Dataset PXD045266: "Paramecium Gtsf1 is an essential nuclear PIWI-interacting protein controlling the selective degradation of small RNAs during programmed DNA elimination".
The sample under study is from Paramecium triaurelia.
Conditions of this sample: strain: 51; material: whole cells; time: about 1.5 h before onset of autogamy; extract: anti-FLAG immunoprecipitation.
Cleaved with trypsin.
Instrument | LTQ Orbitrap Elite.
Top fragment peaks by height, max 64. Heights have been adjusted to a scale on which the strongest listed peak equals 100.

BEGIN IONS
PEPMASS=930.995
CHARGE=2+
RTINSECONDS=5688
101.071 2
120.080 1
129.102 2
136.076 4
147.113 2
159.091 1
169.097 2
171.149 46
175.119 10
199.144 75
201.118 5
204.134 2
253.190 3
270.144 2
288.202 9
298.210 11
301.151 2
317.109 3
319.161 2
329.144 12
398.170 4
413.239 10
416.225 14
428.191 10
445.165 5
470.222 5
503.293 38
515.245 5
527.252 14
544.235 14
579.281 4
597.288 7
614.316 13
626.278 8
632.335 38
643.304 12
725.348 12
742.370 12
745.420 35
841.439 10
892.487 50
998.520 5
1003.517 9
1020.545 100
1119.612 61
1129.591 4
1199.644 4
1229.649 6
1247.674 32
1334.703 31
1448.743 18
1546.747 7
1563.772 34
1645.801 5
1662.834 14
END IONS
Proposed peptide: VVVDNSQVQFLESQLR
P(correct): 0.99
Next best: nothing close
Theoretical neutral mass: 1859.9741 Da
Intensity explained: 85%
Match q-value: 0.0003
Source protein: Uso1/p115-like vesicle tethering protein C-terminal domain-containing protein (POCTA_138.1.T0220138, A0A8S1TC96)
Peak identities:
101.071 → imm(Q)
120.080 → imm(F)
171.149 → a2
175.119 → y1
199.144 → b2
288.202 → y2
298.210 → b3
317.109 → int DNS
329.144 → int VDN
413.239 → b4
445.165 → int DNSQ
503.293 → y4
597.288 → b6-NH3
614.316 → b6
632.335 → y5
725.348 → b7-NH3
742.370 → b7
745.420 → y6
841.439 → b8
892.487 → y7
1003.517 → y8-NH3
1020.545 → y8
1119.612 → y9
1229.649 → b11
1247.674 → y10
1334.703 → y11
1448.743 → y12
1546.747 → y13-NH3
1563.772 → y13
1645.801 → y14-NH3
1662.834 → y14